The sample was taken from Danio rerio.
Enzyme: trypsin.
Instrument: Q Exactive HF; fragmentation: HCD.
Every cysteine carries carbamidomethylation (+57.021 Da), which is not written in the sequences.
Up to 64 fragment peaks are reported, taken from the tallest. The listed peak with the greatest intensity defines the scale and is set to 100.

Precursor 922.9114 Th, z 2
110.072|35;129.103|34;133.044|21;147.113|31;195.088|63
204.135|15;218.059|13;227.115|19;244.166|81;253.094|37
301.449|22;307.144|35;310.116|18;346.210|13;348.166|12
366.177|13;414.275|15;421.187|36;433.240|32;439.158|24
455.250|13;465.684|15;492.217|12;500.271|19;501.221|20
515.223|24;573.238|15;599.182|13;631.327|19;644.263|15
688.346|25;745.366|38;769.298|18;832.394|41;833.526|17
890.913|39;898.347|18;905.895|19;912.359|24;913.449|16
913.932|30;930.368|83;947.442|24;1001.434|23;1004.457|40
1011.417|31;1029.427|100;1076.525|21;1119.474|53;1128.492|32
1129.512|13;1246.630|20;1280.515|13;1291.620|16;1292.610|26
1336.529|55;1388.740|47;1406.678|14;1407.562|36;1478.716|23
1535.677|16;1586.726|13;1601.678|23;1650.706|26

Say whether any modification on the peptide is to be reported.
Yes, list oxidation on M11.

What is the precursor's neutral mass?
The calculation (m/z − 1.00728) × 2 returns 1843.808 Da.

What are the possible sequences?
GHDECGIESEM(ox)VAGLPK
Match probability: 99%

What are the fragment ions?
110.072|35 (immonium H);129.103|34 (y1-H2O);133.044|21 (immonium C(cam));147.113|31 (y1);195.088|63 (b2)
204.135|15 (none);218.059|13 (none);227.115|19 (none);244.166|81 (y2);253.094|37 (none)
301.449|22 (none);307.144|35 (none);310.116|18 (b3);346.210|13 (none);348.166|12 (none)
366.177|13 (none);414.275|15 (y4);421.187|36 (none);433.240|32 (none);439.158|24 (b4)
455.250|13 (none);465.684|15 (none);492.217|12 (none);500.271|19 (none);501.221|20 (none)
515.223|24 (none);573.238|15 (none);599.182|13 (b5);631.327|19 (none);644.263|15 (none)
688.346|25 (none);745.366|38 (none);769.298|18 (b7);832.394|41 (none);833.526|17 (none)
890.913|39 (precursor-CH4SO^2);898.347|18 (b8);905.895|19 (none);912.359|24 (none);913.449|16 (none)
913.932|30 (none);930.368|83 (none);947.442|24 (none);1001.434|23 (none);1004.457|40 (none)
1011.417|31 (none);1029.427|100 (none);1076.525|21 (y10);1119.474|53 (none);1128.492|32 (none)
1129.512|13 (none);1246.630|20 (y12);1280.515|13 (none);1291.620|16 (none);1292.610|26 (none)
1336.529|55 (none);1388.740|47 (none);1406.678|14 (y13);1407.562|36 (none);1478.716|23 (none)
1535.677|16 (none);1586.726|13 (none);1601.678|23 (b15);1650.706|26 (y15)
Likely also present: HDLSVNEEGSQTISAQK/2 at m/z 921.94, with 253.094 (b2); 346.210 (y3); 366.177 (b3); 433.240 (y4); 1291.620 (y12)